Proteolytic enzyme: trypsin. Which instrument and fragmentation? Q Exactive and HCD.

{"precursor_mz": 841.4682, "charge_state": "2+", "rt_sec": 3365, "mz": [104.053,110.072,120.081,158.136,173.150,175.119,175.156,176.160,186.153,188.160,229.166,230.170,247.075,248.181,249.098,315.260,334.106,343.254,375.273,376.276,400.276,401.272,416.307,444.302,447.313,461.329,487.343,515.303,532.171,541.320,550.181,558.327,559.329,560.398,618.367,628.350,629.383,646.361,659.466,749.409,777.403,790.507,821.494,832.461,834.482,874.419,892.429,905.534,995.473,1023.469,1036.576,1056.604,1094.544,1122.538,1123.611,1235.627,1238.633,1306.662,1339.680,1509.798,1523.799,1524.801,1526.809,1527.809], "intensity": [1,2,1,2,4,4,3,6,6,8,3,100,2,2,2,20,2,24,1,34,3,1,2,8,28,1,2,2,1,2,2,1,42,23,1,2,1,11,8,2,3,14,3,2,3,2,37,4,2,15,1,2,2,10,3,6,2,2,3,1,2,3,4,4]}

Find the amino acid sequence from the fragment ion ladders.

Precursor neutral mass is 1680.922 Da (m/z 841.4682, charge state 2+).

Series: y; read from: C-terminus; start: water plus a proton (19.018):
y1 376.276: +357.258 = K(+229.16)
y2 447.313: +71.037 = A
y3 560.398: +113.085 = L/I
y4 659.466: +99.068 = V
y5 790.507: +131.041 = M
y6 905.534: +115.027 = D
y7 1036.576: +131.042 = M
y8 1123.611: +87.035 = S
y9 1238.633: +115.022 = D
y10 1339.680: +101.047 = T
What is left from the last y ion to MH+: 342.25 = L/I with the terminal +229.16

b series, read from the N-terminus, starting from a proton (1.007):
b1 343.254: +342.247 = L/I with the terminal +229.16
b2 444.302: +101.048 = T
b3 559.329: +115.027 = D
b4 646.361: +87.032 = S
b5 777.403: +131.042 = M
b6 892.429: +115.026 = D
b7 1023.469: +131.040 = M
b8 1122.538: +99.069 = V
b9 1235.627: +113.089 = L/I
b10 1306.662: +71.035 = A
Gap from the last b ion to MH+ - H2O: 357.26 = K(+229.16)

The matching sequence is [TMT6plex]-LTDSMDMVLAK[TMT6plex], which has a calculated mass of 1680.920 Da. Telling L from I takes more than these masses.

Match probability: 99%
Identified fragments: tag ion at 230.170 | b3 at 559.329 | b6 at 892.429 | y1 at 376.276 | y2 at 447.313 | b1 at 343.254 | y3 at 560.398 | a1 at 315.260 | b7 at 1023.469 | y5 at 790.507 | b4 at 646.361 | b8 at 1122.538 | y4 at 659.466 | b2 at 444.302 | b9 at 1235.627 | y6 at 905.534 | y10 at 1339.680 | y8 at 1123.611 | b5 at 777.403 | b10 at 1306.662 | a2 at 416.307 | int. DSM at 334.106 | b3-H2O at 541.320 | b4-H2O at 628.350 | a5 at 749.409 | a8 at 1094.544 | a7 at 995.473 | int. MD at 247.075 | b6-H2O at 874.419 | y9 at 1238.633 | precursor-H2O^2+ at 832.461 | y7 at 1036.576 | Imm-M at 104.053 | a4 at 618.367